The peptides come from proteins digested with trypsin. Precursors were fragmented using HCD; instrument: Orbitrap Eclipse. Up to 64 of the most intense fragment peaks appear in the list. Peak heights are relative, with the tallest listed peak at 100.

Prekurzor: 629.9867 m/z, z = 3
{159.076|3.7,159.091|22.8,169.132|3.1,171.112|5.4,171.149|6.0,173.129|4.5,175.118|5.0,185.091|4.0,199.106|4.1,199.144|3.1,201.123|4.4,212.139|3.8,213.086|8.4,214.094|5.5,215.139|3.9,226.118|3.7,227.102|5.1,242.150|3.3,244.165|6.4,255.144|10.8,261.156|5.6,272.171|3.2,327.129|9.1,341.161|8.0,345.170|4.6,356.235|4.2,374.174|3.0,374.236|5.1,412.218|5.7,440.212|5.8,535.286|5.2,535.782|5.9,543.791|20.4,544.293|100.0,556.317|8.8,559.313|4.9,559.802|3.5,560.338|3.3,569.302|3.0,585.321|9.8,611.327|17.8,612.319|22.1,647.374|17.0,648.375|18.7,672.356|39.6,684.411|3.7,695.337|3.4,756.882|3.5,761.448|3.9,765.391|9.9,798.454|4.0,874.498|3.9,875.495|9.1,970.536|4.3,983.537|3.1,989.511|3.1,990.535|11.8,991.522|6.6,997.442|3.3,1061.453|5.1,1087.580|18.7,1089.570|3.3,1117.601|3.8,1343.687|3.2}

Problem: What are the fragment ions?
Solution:
y(1)	175.118
y(5)	556.317
y(6)	684.411
y(7)	798.454
y(9)	970.536
y(10)	1117.601
y(10)^2	559.313
y(12)	1343.687
y(12)^2	672.356
y(13)^2	765.391
y(13)-17^2	756.882
b(3)-18	341.161
W immonium	159.091

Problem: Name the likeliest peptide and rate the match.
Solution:
* ATWWPEFTANKPVANR 99%